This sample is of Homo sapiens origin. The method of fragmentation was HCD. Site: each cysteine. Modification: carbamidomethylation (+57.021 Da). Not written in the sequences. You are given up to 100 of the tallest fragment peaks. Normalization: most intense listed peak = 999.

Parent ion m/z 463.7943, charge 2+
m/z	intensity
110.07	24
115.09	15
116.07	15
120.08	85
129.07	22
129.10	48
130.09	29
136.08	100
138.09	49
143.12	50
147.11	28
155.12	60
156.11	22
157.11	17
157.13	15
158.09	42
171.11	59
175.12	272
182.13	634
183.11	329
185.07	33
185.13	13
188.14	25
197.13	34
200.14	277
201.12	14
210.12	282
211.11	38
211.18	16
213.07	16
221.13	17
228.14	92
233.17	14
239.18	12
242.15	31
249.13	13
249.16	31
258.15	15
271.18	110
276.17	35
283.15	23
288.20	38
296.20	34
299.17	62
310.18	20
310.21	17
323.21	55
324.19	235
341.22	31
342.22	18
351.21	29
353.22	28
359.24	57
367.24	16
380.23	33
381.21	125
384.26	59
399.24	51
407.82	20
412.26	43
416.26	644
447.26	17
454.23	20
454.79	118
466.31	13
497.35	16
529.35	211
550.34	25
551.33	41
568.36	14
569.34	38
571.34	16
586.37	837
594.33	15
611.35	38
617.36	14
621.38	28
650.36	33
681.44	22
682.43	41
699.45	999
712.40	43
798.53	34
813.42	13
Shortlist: {"QVLGLGALR": "99%"}
Mods: none; Monoisotopic mass: 925.5709 Da; Error: +3.4 ppm; Explained intensity: 68%; Backbone bonds with an ion: 8 of 8; From protein: Hsp70-binding protein 1 (HSPBP1, Q9NZL4)
What each peak is: 175.12 is y1 | 288.20 is y2 | 359.24 is y3 | 416.26 is y4 | 529.35 is y5 | 586.37 is y6 | 699.45 is y7 | 798.53 is y8 | 228.14 is b2 | 341.22 is b3 | 157.11 is y1-H2O | 158.09 is y1-NH3 | 271.18 is y2-NH3 | 342.22 is y3-NH3 | 399.24 is y4-NH3 | 569.34 is y6-NH3 | 682.43 is y7-NH3 | 210.12 is b2-H2O | 211.11 is b2-NH3 | 323.21 is b3-H2O | 324.19 is b3-NH3 | 380.23 is b4-H2O | 381.21 is b4-NH3 | 550.34 is b6-H2O | 621.38 is b7-H2O | 200.14 is a2 | 454.79 is precursor-H2O(2+) | 129.07 is internal GA | 143.12 is internal LG-CO | 157.13 is internal AL-CO | 171.11 is internal LG | 185.13 is internal AL | 242.15 is internal LGA | 299.17 is internal GLGA